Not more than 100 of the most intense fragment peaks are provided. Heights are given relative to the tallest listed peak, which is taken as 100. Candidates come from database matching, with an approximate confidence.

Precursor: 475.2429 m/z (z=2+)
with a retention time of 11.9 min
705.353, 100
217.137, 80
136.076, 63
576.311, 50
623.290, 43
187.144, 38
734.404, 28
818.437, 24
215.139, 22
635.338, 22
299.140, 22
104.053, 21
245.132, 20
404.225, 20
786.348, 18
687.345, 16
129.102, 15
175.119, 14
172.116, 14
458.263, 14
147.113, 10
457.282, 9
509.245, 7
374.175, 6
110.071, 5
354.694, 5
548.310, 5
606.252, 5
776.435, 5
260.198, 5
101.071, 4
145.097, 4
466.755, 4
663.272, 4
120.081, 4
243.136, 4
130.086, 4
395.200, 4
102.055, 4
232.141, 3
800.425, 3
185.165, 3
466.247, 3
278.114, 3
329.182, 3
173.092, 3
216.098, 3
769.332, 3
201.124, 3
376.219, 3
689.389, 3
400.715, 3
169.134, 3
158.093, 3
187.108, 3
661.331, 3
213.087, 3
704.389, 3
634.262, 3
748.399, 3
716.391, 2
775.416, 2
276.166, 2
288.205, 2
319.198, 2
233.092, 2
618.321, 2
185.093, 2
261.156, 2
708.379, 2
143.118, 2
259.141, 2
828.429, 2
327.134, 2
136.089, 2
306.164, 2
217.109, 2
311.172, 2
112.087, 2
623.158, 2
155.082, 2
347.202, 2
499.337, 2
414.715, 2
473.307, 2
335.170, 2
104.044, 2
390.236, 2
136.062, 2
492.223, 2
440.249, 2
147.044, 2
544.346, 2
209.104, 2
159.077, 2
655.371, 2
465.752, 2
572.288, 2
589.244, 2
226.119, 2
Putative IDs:
1. MLETAGATR (confidence 0.99)
PTMs: none | Chemical formula: C38H68N12O14S | Calculated mass: 948.4699 Da | Matched intensity: 46% | Cleavages seen: 7 of 8 | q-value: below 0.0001 | Protein match: ribose-phosphate diphosphokinase (Celly_1774, F0RBH5) | Position in protein: 118-126 | Species: Cellulophaga lytica | Observed mass: 948.471 Da | Residues the ladder does not order: T4-A5
Assigned peaks: 705.353 = y7, 217.137 = a2, 576.311 = y6, 818.437 = y8, 215.139 = int(LE-CO), 104.053 = imm M, 245.132 = b2, 404.225 = y4, 687.345 = y7-H2O, 175.119 = y1, 374.175 = b3, 145.097 = int(TA-CO), 243.136 = int(LE), 102.055 = imm E, 800.425 = y8-H2O, 173.092 = int(TA), 400.715 = y8-H2O 2+, 158.093 = y1-NH3, 276.166 = y2, 259.141 = y2-NH3, 112.087 = imm R-NH3, 155.082 = int(TA-H2O), 347.202 = y3

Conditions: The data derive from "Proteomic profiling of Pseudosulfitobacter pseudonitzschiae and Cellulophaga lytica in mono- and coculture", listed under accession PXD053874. Species listed for the study: Cellulophaga lytica and Pseudosulfitobacter pseudonitzschiae. Recorded for this sample: material: cells from agar colonies; medium: RMAR agar (1.2% agar). enzyme=trypsin. Note that the data were acquired on Orbitrap Exploris 480 with HCD fragmentation.